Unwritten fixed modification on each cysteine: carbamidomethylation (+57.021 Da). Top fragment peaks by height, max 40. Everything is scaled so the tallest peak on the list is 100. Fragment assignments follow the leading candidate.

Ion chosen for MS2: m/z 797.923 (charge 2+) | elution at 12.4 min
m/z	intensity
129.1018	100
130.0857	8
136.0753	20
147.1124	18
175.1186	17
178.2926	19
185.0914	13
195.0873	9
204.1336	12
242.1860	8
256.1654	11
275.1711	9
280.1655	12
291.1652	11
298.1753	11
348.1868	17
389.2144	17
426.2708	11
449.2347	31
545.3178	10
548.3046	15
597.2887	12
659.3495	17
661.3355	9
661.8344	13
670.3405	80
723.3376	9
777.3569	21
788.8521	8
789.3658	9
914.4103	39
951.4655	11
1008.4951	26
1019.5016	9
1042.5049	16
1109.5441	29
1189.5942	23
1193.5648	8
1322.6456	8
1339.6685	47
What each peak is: 147.1124 y1; 275.1711 y3; 389.2144 y4; 777.3569 y7; 914.4103 y8; 1042.5049 y9; 1339.6685 y12; 670.3405 y12^2; 256.1654 b3; 129.1018 y1-18; 130.0857 y1-17; 1322.6456 y12-17; 661.3355 y12-18^2; 661.8344 y12-17^2; 1189.5942 b11-17; 185.0914 PS internal; 242.1860 IK internal; 280.1655 IPS-18 internal; 298.1753 IPS internal; 426.2708 PSIK internal
Peptide: AAIPSIKHCLDNGAK
Confidence: 99%
Formula: C68H115N21O21S; Calculated monoisotopic mass: 1593.8297 Da; Backbone bonds with an ion: 7 of 14; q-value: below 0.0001; Protein's organism: Mus musculus
Further peaks fit a co-eluting peptide: GGYKGLNEEVVTGSGK, charge 2, m/z 797.91; its peaks: 204.1336 y2; 291.1652 y3; 348.1868 y4; 449.2347 y5; 548.3046 y6; 1019.5016 y10

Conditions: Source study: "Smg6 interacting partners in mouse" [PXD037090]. Taxon: Mus musculus. Experimental condition: material: chromatoid body from testis; genotype: control (Smg6 floxed, Ngn3-Cre negative); extract: DDX4 immunoprecipitation (chromatoid body isolation). enzyme=trypsin. The measurements used LTQ Orbitrap Elite as the mass spectrometer and HCD for fragmentation.